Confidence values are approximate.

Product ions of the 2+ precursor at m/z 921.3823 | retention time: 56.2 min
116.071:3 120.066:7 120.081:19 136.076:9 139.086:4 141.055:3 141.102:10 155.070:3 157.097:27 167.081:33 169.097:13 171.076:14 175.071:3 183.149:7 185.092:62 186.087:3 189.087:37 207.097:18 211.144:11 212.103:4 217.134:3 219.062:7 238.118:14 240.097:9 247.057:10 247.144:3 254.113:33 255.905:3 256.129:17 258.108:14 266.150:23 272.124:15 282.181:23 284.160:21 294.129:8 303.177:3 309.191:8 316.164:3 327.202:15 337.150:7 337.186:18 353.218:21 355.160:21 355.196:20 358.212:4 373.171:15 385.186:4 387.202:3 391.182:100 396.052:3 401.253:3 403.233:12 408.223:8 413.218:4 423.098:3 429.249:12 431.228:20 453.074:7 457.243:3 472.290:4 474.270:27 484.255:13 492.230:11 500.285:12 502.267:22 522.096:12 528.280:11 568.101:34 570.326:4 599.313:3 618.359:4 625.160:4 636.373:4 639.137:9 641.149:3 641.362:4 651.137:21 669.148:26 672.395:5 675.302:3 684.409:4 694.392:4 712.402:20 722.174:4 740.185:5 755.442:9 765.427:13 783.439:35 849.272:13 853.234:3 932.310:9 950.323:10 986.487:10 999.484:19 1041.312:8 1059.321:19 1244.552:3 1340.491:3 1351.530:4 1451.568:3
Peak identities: 120.066 y1, 207.097 y2, 294.129 y3, 391.182 y4, 492.230 y5, 1059.321 y10, 1340.491 y13, 169.097 b2, 256.129 b3, 355.196 b4, 502.267 b5, 599.313 b6, 712.402 b7, 783.439 b8, 1451.568 b14, 189.087 y2-H2O, 373.171 y4-H2O, 1041.312 y10-H2O, 238.118 b3-H2O, 337.186 b4-H2O, 484.255 b5-H2O, 694.392 b7-H2O, 765.427 b8-H2O, 141.102 a2, 327.202 a4, 474.270 a5, 684.409 a7, 755.442 a8, 254.113 int PSS-H2O, 266.150 int PSV-H2O, 272.124 int PSS, 282.181 int PLA, 284.160 int PSV, 358.212 int FPL, 396.052 int PC(+45.99)C(+45.99), 423.098 int C(+45.99)GDT, 429.249 int FPLA, 431.228 int PSVF, 453.074 int PC(+45.99)C(+45.99)G, 528.280 int PSVFP, 568.101 int PC(+45.99)C(+45.99)GD, 641.362 int PSVFPL, 669.148 int PC(+45.99)C(+45.99)GDT, 120.081 immonium F
What it could be:
1) APSVFPLAPC(+45.99)C(+45.99)GDTPSST (almost certain)
Formula: C77H120N18O26S4
Calculated mass: 1840.7504 Da
Error: -0.2 ppm
Share of listed intensity explained: 60%
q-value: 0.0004
Precursor neutral mass: 1840.750 Da
Order not fixed by the main ion series: A1-P2, P9-D13

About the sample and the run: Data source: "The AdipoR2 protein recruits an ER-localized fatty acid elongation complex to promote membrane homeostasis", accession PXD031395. Species in the dataset: Caenorhabditis elegans and Homo sapiens. Sample conditions: strain: HEK293; material: cells; extract: anti-HA immunoprecipitate; method: Q Exactive HF, HCD. Proteins were subjected to digestion with trypsin. Precursors were fragmented using HCD.